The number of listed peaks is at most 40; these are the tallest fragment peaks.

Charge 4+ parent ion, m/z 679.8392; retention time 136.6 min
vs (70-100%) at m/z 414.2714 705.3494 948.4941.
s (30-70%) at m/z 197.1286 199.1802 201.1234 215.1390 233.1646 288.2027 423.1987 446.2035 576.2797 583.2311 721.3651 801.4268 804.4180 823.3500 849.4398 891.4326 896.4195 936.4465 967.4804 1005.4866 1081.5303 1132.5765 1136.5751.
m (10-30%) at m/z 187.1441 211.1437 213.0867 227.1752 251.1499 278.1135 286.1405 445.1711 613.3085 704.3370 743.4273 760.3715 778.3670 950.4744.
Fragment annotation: 414.2714 y(4), 801.4268 y(7), 948.4941 y(8), 721.3651 b(6), 704.3370 b(6)-NH3
Putative IDs:
1. FKPAYNPYTEPSMEIFSYHPGLK: low

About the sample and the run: The sample comes from Schistosoma mansoni. The sample: material: male posterior third (back end); time: adult, 45 days after mouse infection; sex: male. Proteins were subjected to digestion with trypsin.